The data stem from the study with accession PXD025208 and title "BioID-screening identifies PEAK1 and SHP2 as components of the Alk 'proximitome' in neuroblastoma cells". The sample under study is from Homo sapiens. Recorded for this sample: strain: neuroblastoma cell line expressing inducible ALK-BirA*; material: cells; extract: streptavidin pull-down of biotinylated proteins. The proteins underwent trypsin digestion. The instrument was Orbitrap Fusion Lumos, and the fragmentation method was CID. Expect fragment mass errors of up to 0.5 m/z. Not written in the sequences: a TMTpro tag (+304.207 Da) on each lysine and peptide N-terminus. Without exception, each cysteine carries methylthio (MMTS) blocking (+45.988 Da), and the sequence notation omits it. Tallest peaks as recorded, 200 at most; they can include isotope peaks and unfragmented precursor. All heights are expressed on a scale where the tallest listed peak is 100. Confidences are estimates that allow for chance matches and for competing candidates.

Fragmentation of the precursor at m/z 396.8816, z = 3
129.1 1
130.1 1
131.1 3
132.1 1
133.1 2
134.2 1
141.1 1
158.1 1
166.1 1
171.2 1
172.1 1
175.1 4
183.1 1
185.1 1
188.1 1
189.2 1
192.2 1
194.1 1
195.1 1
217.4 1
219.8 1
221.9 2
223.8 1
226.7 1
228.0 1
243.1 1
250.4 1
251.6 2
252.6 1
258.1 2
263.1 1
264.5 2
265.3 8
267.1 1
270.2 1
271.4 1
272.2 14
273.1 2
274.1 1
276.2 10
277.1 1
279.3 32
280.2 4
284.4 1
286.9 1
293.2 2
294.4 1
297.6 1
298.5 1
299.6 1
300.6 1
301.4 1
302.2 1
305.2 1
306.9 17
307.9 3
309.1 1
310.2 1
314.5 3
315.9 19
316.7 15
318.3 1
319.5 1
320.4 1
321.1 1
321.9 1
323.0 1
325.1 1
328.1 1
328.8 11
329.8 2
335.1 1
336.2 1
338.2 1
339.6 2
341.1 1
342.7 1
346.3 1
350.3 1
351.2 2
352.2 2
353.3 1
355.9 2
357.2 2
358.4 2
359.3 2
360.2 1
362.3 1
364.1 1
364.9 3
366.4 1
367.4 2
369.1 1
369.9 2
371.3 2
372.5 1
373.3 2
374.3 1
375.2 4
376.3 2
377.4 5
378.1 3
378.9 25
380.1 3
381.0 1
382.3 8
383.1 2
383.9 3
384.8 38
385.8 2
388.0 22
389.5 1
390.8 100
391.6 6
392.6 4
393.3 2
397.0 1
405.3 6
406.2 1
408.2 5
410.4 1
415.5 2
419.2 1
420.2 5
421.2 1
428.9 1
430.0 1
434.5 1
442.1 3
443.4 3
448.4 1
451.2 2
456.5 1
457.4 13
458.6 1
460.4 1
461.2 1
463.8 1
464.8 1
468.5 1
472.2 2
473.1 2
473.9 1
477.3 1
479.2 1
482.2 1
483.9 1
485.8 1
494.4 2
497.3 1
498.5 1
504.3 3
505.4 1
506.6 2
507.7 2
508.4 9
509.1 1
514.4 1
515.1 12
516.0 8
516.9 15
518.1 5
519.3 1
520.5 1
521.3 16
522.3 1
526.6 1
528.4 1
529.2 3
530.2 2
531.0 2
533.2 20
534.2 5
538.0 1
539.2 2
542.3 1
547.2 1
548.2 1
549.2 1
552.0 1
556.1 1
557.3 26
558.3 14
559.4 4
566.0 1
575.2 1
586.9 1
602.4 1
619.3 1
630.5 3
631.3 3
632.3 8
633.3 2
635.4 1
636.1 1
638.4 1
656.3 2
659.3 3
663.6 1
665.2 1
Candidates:
1. DHVQETR	99%
PTMs: only the fixed ones; Monoisotopic mass: 1187.6219 Da; Matched intensity: 34%; Bonds covered: 6 of 6; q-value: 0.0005; Species: Homo sapiens; Order taken from the database: none
Annotation: y_1 = 175.1; y_2 = 276.2; b_2++ = 279.3; b_3++ = 328.8; precursor-H2O+++ = 390.8; y_3 = 405.3; y_3 13C = 406.2; b_1 = 420.2; b_1 13C = 421.2; b_5++ = 457.4; y_4 = 533.2; y_4 13C = 534.2; b_2 = 557.3; y_5 = 632.3; y_5 13C = 633.3